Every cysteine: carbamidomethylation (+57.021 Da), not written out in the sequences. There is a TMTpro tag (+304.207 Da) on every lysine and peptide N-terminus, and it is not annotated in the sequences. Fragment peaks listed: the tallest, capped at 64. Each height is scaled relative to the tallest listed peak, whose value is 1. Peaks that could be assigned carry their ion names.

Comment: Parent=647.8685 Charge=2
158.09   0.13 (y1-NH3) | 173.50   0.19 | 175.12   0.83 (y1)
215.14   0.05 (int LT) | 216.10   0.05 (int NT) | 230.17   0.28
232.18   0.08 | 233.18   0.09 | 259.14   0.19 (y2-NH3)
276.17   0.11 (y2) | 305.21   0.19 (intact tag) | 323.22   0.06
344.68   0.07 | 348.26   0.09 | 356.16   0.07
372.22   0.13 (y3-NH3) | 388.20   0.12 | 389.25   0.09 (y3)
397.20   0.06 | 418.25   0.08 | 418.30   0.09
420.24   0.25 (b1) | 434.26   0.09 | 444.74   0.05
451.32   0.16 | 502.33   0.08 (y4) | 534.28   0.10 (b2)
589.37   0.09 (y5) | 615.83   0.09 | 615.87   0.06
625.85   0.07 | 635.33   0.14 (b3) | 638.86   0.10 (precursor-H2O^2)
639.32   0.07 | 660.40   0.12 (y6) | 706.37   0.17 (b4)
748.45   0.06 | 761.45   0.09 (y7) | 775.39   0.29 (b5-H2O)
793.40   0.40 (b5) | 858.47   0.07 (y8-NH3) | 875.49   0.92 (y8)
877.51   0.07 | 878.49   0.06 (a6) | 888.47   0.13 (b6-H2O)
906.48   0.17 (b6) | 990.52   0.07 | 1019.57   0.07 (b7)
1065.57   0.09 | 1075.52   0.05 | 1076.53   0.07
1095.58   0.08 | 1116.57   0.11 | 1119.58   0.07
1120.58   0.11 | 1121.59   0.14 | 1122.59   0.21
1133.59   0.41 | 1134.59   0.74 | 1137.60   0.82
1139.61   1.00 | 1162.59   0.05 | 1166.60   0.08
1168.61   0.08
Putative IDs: {"DNTASILTR": "secure"}
PTMs: only the fixed ones
Chemical formula: C48[13C]7H96N14[15N]2O19
Calculated mass: 1293.7213 Da
Mass error: +0.9 ppm
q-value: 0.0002
Order taken from the database: none

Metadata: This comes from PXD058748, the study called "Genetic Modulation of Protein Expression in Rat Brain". This sample is of Rattus norvegicus origin. The sample: material: whole brain. Cleavage enzyme: trypsin. Precursors were fragmented using HCD; instrument: Orbitrap Fusion.